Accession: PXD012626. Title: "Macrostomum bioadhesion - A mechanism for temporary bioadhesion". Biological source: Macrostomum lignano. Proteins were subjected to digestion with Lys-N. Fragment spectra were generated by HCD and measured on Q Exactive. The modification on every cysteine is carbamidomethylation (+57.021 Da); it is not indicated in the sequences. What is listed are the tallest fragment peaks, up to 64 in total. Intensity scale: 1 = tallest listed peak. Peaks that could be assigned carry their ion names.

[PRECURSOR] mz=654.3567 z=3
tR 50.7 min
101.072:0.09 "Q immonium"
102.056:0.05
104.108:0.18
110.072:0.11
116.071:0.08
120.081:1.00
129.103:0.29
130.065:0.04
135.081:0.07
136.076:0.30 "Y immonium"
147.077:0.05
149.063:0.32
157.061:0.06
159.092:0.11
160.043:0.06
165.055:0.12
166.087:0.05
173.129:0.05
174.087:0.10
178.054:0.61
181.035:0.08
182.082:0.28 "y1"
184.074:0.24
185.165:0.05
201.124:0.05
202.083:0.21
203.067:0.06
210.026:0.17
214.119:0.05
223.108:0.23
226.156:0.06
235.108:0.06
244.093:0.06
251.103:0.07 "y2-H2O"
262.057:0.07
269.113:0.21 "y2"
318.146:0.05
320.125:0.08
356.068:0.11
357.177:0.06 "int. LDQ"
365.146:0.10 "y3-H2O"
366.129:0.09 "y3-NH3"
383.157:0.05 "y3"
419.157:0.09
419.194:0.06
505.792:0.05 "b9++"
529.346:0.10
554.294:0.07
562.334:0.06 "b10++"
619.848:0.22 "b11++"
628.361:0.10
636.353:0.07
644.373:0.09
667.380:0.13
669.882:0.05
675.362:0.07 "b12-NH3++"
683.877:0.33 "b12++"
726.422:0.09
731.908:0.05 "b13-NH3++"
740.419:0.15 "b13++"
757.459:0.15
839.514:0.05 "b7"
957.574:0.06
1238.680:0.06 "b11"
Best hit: KNLDRLVGNLDQLVNSY
Probability: 99%
Modified residues: none; Theoretical neutral mass: 1960.0378 Da; Mass error: +5.3 ppm; Bond coverage: 9 of 16; Measured neutral mass: 1960.048 Da; Order not fixed by the main ion series: K1-V7, G8-N9